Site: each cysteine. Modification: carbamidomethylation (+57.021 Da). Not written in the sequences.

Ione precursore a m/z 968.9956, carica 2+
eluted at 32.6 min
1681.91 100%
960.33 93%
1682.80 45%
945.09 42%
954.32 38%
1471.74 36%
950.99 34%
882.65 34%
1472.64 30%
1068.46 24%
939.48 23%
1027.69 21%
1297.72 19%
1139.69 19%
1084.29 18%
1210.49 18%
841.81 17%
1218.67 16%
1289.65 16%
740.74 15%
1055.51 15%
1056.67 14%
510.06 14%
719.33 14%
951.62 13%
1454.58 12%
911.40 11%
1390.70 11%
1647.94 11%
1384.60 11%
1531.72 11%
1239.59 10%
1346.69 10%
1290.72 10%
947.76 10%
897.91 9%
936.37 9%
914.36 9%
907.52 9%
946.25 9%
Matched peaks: y9 at 719.33; y10 at 882.65; y12 at 1068.46; y13 at 1139.69; y14 at 1210.49; y15 at 1297.72; y16 at 1384.60; y17 at 1471.74; y19 at 1681.91; b11 at 1055.51; b12 at 1218.67; b13 at 1289.65; b14 at 1346.69; b17 at 1531.72; y17-NH3 at 1454.58; b10-NH3 at 939.48; a11 at 1027.69; a19 at 1647.94; precursor-H2O++ at 960.33; b13 M+1 at 1290.72; y17 M+1 at 1472.64; y19 M+1 at 1682.80
Candidates:
1. VRPISSSAASVYAGAGGSGSR (confidence 99%)
Elemental formula: C80H133N27O29; Calculated mass: 1935.9763 Da; Mass error: +0.2 ppm; Matched intensity: 67%; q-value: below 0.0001; Measured neutral mass: 1935.977 Da; Residues whose order the peaks leave open: V1-R2, P3-I4, S10-V11, A15-G17, S18-R21

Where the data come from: The sample was taken from Canis lupus familiaris. Conditions of this sample: treatment: GST-galectin 8 pull-down; extract: apical biotinylation and two-step affinity purification. Protein cleavage by trypsin. The peptide ions were fragmented by CID; the mass spectrometer was LTQ Orbitrap Elite. Expect fragment mass errors of up to 0.5 m/z.